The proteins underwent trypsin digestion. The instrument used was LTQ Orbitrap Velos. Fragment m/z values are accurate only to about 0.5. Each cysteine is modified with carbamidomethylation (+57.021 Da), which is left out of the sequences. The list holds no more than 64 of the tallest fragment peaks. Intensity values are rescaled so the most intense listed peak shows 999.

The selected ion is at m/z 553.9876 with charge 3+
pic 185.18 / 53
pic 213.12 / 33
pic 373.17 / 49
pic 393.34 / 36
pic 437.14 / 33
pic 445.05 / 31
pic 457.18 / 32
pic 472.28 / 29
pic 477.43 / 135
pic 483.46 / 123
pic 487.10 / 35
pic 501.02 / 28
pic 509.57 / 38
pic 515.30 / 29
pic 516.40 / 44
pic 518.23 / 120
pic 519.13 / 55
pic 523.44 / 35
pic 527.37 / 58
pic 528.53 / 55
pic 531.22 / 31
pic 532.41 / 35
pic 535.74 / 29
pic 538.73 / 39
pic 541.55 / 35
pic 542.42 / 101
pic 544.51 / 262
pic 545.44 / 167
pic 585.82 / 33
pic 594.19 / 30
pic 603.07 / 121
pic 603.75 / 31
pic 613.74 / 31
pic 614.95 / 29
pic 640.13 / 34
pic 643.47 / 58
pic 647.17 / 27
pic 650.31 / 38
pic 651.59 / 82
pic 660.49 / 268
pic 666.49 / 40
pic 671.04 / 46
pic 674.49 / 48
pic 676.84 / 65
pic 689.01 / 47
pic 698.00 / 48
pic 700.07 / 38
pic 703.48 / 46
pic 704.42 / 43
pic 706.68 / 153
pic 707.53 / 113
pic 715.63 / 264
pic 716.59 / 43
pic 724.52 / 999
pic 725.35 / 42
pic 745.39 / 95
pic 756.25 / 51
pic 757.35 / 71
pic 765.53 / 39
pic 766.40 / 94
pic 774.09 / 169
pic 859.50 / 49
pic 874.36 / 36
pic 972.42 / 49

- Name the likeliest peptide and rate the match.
  IVKDLMSKAEKNGVK
Assignment confidence: very high

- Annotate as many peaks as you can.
  724.52  y13++
660.49  y12++
715.63  y13-H2O++
774.09  y14++
477.43  y13-H2O+++
483.46  y13+++
603.07  y11++
745.39  y7
651.59  y12-H2O++
527.37  y5-H2O
185.18  a2
373.17  y7++
674.49  y6
213.12  b2

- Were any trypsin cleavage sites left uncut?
  Total missed: 3 (after K3, K8 and K11).

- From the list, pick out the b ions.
  b2.

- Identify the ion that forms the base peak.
  The peak at m/z 724.52 is y13++: the last 13 residues (KDLMSKAEKNGVK), charge 2+.

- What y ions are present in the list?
  y6, y7, y11, y12, y13 and y14.